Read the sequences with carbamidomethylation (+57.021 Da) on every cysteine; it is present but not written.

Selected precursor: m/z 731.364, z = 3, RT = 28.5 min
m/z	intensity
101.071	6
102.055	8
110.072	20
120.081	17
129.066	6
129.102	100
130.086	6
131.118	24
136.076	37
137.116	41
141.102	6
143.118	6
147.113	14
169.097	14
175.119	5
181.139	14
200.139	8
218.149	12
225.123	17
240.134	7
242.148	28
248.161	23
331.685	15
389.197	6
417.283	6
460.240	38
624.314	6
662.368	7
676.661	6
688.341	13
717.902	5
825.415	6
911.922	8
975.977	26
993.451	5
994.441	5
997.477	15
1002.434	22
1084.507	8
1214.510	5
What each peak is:
101.071: Q immonium
120.081: F immonium
129.102: y1-H2O
130.086: y1-NH3
136.076: Y immonium
147.113: y1
200.139: y2-H2O
218.149: y2
225.123: b2-NH3
242.148: b2
331.685: y6 2+
417.283: y4
662.368: y6
825.415: y7
911.922: y16 2+
975.977: y17 2+
997.477: y9
1084.507: y10
Suggested sequence: LQKGQKYFDSGDYNMAKAK (confidence 99%)
Mods: none | Formula: C97H150N26O30S | Calculated monoisotopic mass: 2191.0732 Da | Intensity explained: 54% | Bond coverage: 9 of 18 | Order not shown by the fragments: L1-Q2, G4-D9, G11-D12, N14-M15, A16-K17

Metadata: Sample from Homo sapiens. Recorded for this sample: material: cell lysate; method: SILAC, Q Exactive; silac pair: MCF-10A vs MCF-7. Proteolytic enzyme: trypsin. The technique used to fragment the peptides was HCD.